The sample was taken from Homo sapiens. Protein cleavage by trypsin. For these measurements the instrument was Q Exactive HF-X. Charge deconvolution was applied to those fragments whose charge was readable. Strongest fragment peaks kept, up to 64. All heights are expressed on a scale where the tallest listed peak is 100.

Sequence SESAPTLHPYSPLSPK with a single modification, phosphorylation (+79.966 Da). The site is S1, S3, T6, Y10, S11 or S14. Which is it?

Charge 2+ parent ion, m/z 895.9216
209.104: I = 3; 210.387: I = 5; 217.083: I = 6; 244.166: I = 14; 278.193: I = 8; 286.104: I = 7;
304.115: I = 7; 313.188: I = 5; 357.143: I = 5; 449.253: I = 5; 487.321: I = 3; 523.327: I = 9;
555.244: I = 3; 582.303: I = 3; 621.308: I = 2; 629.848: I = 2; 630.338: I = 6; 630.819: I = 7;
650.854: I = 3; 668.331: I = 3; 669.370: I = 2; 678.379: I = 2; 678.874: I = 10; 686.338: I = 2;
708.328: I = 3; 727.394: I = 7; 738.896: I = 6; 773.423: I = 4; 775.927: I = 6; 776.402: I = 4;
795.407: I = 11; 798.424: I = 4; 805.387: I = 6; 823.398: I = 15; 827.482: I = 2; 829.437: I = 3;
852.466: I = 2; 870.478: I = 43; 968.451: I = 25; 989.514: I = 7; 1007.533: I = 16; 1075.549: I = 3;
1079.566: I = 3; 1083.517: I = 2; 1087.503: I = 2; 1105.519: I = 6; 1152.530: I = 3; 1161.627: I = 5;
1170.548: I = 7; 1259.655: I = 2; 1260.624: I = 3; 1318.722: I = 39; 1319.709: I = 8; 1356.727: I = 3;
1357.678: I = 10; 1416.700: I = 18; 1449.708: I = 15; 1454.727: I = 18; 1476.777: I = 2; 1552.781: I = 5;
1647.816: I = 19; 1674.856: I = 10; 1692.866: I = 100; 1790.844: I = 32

S14 bears the modification, and the peptide is SESAPTLHPYSPLS[Phospho]PK. Localization to S14 is in line with y5 at 621.308 and b11 at 1170.548; localization to S11 is not. Placement on S14 fits y5 at 621.308, y6 at 708.328 and b11 at 1170.548; placement on Y10 does not. The fragment evidence, b8 at 823.398, y8 at 968.451 and b11 at 1170.548, agrees with S14 but not with T6.

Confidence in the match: 0.99
Explained peaks: y2 244.17, y5 621.31, y6 708.33, y8 968.45, y9 1105.52, y12 1416.70, b2 217.08, b3 304.12, b7 686.34, b8 823.40, b10 1083.52, b11 1170.55, y3-H3PO4 313.19, y5-H3PO4 523.33, y7-H3PO4 773.42, y8-H3PO4 870.48, y9-H3PO4 1007.53, y9-H2O 1087.50, y12-H3PO4 1318.72, y14-H3PO4 1476.78, y14-H3PO4^2 738.90, b3-H2O 286.10, b4-H2O 357.14, b6-H2O 555.24, b7-H2O 668.33, b8-H2O 805.39, b11-H2O 1152.53, b14-H3PO4 1449.71, a8 795.41, precursor 1790.84, internal PTLH 449.25